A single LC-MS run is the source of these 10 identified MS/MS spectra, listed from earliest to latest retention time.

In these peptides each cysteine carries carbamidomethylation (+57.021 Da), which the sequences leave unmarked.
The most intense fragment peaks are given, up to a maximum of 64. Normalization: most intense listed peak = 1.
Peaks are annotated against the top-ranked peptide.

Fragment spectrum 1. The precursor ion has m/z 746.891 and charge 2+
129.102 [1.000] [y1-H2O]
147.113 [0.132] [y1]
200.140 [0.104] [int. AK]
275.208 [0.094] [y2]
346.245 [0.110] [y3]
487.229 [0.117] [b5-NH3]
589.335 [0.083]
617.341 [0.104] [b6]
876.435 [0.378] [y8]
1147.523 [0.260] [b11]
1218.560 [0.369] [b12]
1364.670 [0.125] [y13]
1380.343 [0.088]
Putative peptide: KGFGNIATNEDAKK
Conf.: fairly high
Order not fixed by the main ion series: G2-I6, A7-D11

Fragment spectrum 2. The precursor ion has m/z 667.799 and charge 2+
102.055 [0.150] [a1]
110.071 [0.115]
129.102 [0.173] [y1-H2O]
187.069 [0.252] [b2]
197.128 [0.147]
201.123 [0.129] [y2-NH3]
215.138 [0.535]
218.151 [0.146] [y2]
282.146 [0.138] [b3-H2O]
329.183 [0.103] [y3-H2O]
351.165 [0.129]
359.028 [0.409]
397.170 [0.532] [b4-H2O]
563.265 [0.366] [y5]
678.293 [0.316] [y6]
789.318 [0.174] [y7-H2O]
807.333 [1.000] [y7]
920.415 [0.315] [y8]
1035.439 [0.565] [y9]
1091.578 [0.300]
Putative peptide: EGLDIEDSEEAK
Conf.: high
Order not fixed by the main ion series: E1-G2, S8-E10, A11-K12

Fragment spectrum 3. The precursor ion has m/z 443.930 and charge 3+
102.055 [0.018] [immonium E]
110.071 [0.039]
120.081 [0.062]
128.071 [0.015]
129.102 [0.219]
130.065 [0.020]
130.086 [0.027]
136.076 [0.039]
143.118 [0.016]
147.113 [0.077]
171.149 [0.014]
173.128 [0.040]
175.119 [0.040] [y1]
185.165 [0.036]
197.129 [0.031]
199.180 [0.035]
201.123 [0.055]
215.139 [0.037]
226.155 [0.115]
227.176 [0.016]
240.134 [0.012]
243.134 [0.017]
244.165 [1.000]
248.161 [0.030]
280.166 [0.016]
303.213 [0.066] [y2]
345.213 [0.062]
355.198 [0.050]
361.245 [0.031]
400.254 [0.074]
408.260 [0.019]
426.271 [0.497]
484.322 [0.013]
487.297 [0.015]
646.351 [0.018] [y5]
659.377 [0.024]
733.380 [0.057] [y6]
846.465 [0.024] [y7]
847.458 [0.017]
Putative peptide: IKELISDLDKR
Conf.: fairly high
Order not fixed by the main ion series: I1-L4, D7-D9

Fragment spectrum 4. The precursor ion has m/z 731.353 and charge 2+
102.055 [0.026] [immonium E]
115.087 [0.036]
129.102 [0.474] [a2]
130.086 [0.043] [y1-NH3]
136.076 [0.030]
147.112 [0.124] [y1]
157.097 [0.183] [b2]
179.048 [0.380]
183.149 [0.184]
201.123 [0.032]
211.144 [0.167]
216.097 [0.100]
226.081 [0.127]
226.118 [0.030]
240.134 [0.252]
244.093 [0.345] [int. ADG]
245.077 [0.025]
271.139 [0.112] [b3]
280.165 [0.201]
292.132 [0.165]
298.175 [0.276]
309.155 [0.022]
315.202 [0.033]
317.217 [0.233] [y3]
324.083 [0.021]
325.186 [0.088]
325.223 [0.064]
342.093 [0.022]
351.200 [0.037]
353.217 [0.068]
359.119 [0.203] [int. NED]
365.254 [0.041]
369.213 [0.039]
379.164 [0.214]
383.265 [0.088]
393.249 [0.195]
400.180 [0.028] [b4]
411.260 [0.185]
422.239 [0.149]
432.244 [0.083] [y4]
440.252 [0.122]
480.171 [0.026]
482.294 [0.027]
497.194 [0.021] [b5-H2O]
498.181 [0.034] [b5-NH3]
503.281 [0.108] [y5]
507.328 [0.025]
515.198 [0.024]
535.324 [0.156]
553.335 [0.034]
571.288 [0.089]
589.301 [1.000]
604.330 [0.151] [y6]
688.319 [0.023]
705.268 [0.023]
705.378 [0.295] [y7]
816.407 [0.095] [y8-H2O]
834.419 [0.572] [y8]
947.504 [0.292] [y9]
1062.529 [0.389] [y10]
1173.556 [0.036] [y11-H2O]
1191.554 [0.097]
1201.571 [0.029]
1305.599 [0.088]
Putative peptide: GVNEDIETTADGIK
Conf.: fairly high
Order not fixed by the main ion series: G1-V2, G12-I13

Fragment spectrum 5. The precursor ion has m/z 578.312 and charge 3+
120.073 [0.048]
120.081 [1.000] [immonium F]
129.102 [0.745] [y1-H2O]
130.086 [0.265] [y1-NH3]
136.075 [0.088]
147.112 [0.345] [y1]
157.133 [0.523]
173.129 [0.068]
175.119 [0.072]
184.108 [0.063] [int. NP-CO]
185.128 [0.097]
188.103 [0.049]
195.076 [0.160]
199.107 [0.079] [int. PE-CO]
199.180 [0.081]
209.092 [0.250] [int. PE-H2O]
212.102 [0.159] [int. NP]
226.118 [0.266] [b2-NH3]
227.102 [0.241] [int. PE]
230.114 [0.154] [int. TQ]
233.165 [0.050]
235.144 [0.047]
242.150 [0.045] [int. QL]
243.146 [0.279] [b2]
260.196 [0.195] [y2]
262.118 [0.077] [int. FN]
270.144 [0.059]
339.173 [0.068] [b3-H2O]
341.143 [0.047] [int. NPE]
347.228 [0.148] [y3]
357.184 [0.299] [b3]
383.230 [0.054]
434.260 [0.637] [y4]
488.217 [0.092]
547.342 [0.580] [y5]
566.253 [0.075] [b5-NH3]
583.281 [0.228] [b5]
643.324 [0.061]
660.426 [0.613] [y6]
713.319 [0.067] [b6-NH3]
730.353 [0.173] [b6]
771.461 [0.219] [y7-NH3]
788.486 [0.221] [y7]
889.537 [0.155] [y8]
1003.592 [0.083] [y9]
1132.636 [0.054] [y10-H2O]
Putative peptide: NKNPEFNTQLLSSIK
Conf.: high
Order not fixed by the main ion series: N1-K2, P4-E5

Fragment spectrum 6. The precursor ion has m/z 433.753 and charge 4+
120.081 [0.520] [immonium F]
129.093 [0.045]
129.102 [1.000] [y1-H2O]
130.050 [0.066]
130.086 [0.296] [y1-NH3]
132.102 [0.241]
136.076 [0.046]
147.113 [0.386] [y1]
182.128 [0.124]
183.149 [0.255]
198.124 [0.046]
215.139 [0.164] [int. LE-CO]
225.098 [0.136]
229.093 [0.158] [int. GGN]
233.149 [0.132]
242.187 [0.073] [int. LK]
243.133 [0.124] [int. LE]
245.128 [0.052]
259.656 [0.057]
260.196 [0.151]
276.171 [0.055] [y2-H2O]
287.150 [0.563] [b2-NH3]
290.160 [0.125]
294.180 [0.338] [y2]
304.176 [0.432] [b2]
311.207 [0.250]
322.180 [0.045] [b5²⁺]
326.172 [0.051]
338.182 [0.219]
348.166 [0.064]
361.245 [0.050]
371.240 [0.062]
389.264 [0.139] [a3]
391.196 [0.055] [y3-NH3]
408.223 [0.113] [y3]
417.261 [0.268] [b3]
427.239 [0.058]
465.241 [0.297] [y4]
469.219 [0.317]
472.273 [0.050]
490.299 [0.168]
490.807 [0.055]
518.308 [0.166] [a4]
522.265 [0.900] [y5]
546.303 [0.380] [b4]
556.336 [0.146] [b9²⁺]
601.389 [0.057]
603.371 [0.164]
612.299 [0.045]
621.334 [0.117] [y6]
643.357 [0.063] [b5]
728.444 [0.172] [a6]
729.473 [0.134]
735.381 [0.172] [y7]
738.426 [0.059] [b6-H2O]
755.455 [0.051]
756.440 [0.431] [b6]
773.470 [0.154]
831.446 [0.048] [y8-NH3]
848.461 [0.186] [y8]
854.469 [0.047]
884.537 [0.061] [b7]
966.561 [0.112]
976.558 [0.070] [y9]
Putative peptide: FRLEPLKLNVGGNFK
Conf.: high
Order not fixed by the main ion series: F1-R2
Likely interfering peptide: HSLMPMLETLK, 3+, precursor 433.90. Ions: b2 225.10, y2 260.20, b3 338.18, y3 361.25, b4 469.22, y5 603.37

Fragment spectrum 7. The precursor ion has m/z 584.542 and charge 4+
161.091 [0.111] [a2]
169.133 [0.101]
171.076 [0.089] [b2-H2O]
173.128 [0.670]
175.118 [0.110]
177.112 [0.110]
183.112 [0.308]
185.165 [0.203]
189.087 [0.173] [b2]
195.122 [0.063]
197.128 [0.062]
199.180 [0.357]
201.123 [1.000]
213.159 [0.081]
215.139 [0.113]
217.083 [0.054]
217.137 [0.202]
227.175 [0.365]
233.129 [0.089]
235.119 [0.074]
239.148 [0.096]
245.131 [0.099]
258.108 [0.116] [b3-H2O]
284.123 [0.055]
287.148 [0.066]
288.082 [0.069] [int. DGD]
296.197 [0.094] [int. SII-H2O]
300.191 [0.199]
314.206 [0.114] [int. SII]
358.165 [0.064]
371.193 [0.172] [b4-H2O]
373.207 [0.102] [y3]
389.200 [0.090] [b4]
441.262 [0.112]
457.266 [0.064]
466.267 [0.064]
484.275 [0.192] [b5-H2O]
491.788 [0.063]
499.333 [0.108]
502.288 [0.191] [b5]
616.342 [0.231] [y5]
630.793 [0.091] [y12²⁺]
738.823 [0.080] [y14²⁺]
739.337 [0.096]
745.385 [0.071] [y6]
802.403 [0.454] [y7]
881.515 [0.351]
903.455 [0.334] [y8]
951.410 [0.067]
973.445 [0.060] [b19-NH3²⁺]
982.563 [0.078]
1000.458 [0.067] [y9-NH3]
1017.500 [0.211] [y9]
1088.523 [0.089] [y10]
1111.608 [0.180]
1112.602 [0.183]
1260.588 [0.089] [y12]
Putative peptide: STSIIIMLTDGDANTGESRPEK
Conf.: high
Order not fixed by the main ion series: S1-T2, S3-I4, I6-L8, T9-D10, G11-D12, S18-R19, P20-K22

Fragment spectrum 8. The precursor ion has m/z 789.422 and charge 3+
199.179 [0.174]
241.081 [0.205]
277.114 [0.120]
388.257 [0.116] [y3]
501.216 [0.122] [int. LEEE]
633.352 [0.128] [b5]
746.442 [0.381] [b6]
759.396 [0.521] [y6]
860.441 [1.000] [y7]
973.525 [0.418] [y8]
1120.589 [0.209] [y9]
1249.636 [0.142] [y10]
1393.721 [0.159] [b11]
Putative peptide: IKDYLLLEEEFITNQEQIK
Conf.: fairly high
Order not fixed by the main ion series: I1-L5, L7-E9, N14-E16, Q17-K19

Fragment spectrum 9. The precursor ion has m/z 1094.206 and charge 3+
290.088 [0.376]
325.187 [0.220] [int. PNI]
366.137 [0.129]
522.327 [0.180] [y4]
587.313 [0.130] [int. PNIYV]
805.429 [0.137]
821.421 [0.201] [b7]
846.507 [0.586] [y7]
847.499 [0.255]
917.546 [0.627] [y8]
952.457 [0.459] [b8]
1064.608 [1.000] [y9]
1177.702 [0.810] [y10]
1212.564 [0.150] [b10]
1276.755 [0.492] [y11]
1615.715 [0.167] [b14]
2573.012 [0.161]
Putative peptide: NTQNLLHMPYGCGEQNM[+15.9949]VLFAPNIYVLK
Conf.: fairly high
Order not fixed by the main ion series: N1-H7, P9-Y10, G11-E14, Q15-M17, P22-I24, Y25-K28

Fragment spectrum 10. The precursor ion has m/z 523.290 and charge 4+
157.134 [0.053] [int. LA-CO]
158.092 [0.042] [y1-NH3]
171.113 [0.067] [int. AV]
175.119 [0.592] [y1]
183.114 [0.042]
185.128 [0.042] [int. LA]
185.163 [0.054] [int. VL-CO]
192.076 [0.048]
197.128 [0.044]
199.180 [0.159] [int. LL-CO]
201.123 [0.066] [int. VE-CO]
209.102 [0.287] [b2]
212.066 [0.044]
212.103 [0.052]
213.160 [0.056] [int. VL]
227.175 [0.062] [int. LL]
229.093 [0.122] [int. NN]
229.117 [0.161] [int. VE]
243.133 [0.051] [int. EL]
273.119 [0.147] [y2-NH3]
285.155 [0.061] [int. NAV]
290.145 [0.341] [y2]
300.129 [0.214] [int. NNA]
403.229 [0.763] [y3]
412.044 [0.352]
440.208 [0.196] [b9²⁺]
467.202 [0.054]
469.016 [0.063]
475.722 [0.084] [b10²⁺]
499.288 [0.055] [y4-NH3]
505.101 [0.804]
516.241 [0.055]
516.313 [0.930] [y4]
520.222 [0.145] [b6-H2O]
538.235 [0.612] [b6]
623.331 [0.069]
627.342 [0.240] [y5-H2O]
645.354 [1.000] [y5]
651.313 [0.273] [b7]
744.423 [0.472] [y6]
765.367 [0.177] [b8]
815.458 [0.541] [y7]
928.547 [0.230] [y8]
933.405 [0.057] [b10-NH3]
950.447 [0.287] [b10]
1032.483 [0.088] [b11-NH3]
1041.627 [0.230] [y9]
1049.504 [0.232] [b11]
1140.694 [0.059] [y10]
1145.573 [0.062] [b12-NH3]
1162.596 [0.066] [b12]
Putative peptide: AHGGTNINNAVLLAVELLDR
Conf.: high
Order not fixed by the main ion series: A1-H2, G3-N6

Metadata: Digestion was done with trypsin. What were the spectra measured on? Q Exactive Plus.